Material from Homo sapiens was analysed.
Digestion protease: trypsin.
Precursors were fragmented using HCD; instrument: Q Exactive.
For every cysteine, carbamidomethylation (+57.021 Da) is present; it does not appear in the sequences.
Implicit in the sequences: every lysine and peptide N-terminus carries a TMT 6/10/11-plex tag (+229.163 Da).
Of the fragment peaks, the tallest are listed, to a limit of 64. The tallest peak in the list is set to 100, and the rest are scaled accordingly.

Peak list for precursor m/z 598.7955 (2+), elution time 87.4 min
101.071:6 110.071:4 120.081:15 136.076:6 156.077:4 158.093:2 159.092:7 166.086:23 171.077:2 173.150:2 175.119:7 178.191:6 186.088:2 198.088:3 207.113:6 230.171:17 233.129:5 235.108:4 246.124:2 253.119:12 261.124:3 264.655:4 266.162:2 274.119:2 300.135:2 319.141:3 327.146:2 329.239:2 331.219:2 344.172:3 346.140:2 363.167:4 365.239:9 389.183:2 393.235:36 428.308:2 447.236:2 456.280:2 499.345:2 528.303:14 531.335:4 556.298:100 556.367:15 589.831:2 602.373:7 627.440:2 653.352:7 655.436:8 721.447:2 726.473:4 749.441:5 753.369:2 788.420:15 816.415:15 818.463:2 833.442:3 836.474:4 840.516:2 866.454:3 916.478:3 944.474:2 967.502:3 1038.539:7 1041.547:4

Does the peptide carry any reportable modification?
No, none to report.

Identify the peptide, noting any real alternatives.
YYPYQSF, probability 0.98

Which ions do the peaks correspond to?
[(166.086, "y1"), (253.119, "y2"), (393.235, "b1"), (556.298, "b2"), (653.352, "b3"), (816.415, "b4"), (944.474, "b5"), (235.108, "y2-H2O"), (363.167, "y3-H2O"), (365.239, "a1"), (528.303, "a2"), (788.420, "a4"), (916.478, "a5"), (233.129, "int YP-CO"), (261.124, "int YP"), (389.183, "int PYQ"), (101.071, "immonium Q"), (120.081, "immonium F"), (136.076, "immonium Y"), (230.171, "intact tag")]

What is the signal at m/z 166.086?
Peak at m/z 166.086, assigned y1: the last residue (F), charge 1+.